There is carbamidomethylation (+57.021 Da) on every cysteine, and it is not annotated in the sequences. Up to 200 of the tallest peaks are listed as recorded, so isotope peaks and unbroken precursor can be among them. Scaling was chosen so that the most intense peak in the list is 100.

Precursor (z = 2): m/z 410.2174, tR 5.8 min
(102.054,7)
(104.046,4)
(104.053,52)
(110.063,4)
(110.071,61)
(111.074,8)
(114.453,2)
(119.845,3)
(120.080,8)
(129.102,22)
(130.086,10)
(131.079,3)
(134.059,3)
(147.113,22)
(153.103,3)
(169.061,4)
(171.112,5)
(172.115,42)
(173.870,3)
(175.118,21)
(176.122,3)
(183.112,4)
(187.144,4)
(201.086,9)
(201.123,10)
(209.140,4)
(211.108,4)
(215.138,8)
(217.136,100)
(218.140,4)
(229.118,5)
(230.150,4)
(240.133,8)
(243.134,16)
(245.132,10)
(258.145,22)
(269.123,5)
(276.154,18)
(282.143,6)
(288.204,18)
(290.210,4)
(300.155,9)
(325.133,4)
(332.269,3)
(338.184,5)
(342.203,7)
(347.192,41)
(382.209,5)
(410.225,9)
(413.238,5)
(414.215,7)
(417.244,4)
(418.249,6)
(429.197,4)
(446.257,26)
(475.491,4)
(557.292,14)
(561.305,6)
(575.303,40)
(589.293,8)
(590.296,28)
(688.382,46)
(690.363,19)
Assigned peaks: 147.113 [y1+ +K] | 276.154 [y2+ +E] | 347.192 [y3+ +A] | 446.257 [y4+ +V] | 575.303 [y5+ +E] | 688.382 [y6+ +L] | 245.132 [b2+ +ML] | 129.102 [y1-H2O+] | 130.086 [y1-NH3+] | 258.145 [y2-H2O+] | 557.292 [y5-H2O+] | 217.136 [a2+] | 171.112 [int. VA] | 201.086 [int. AE] | 201.123 [int. EV-CO] | 211.108 [int. EV-H2O] | 215.138 [int. LE-CO] | 229.118 [int. EV] | 243.134 [int. LE] | 282.143 [int. EVA-H2O] | 300.155 [int. EVA] | 342.203 [int. LEV] | 413.238 [int. LEVA] | 429.197 [int. EVAE] | 102.054 [imm(E)] | 104.053 [imm(M)] | 218.140 [a2+ M+1]
Hits:
1. MLEVAEK (0.99)
Modified residues: none | Monoisotopic mass: 818.4208 Da | Error: -0.7 ppm | Backbone bonds with an ion: 6 of 6 | Residues the ladder does not order: none

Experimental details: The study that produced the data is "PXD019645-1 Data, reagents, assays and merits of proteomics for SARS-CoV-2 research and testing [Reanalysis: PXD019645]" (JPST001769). Protease used: trypsin. Instrument of acquisition: Orbitrap Fusion Lumos.